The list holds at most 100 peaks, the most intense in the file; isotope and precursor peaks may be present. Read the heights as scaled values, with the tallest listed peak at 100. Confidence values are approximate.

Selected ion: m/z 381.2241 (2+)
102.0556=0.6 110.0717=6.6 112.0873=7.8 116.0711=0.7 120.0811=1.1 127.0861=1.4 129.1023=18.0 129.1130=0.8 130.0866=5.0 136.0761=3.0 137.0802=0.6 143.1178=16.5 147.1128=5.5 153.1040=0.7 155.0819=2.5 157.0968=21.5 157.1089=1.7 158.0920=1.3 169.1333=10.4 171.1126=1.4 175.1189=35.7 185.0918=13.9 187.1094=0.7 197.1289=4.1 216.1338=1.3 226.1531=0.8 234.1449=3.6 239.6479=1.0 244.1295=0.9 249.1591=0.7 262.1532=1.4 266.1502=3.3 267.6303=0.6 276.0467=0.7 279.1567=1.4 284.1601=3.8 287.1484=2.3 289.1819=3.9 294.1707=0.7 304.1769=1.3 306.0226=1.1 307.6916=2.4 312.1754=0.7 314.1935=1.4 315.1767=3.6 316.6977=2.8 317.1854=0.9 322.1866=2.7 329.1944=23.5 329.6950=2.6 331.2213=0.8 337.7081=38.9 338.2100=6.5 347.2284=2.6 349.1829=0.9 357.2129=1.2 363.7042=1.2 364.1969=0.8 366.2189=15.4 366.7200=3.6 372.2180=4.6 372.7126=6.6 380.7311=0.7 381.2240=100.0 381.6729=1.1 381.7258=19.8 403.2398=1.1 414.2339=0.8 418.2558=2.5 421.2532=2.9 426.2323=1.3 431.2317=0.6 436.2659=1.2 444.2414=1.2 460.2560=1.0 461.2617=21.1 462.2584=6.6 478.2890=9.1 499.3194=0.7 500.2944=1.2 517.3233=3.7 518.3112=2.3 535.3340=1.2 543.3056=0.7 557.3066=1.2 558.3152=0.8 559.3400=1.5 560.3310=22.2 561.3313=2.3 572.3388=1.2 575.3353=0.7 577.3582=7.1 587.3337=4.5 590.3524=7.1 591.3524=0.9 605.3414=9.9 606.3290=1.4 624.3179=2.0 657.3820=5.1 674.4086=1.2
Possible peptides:
  KSAGRSR - likely
Peak annotations: 175.1189 -> y1, 262.1532 -> y2, 418.2558 -> y3, 216.1338 -> b2, 500.2944 -> b5, 587.3337 -> b6, 294.1707 -> b6^2+, 157.1089 -> y1-H2O, 158.0920 -> y1-NH3, 559.3400 -> a6, 372.2180 -> prec-H2O^2+, 372.7126 -> prec-NH3^2+, 381.2240 -> prec^2+, 112.0873 -> immonium R-NH3, 129.1130 -> immonium R, 381.7258 -> prec^2+ iso1

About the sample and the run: The sample originates from Homo sapiens. Experimental condition: run type: fraction series; material: kidney cortex biopsy, pooled; fraction: gel slice 15. Digestion: trypsin. Source instrument: Q Exactive HF.